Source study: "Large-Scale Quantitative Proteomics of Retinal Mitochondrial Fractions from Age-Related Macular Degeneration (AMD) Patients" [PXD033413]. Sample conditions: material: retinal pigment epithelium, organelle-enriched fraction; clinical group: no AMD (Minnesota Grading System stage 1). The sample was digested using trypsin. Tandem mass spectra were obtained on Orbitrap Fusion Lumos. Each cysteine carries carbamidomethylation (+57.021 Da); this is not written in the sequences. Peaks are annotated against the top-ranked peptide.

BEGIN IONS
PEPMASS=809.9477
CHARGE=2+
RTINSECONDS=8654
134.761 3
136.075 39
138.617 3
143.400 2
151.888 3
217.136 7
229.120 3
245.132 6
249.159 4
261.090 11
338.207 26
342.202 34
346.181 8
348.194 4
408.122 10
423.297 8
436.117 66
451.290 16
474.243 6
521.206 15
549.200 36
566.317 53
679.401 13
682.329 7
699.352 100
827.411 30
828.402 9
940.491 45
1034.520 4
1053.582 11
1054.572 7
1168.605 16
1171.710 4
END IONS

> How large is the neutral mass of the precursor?
(m/z − 1.00728) × 2 = 1617.881 Da.

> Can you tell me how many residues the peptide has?
Number of residues: 14.

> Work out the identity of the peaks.
- int. LD, 229.120
- b(3), 338.207
- int. LLD, 342.202
- y(3), 346.181
- a(4), 423.297
- b(4), 451.290
- y(4), 474.243
- b(5), 566.317
- b(6), 679.401
- y(6)-17, 682.329
- y(6), 699.352
- y(7), 827.411
- y(8), 940.491
- y(9), 1053.582
- y(10), 1168.605

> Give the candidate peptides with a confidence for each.
[Gln->pyro-Glu]-QLLLDILQPQQNGR
Assignment confidence: 99%
Alternative assignments: nothing close

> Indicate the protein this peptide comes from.
Phosphorylase b kinase regulatory subunit beta (PHKB, Q93100), residues 909 to 922.

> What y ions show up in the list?
y3, y4, y6, y7, y8, y9 and y10.

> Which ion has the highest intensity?
m/z 699.352 = y(6); the last 6 residues (PQQNGR), charge 1+.

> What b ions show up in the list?
b3, b4, b5 and b6.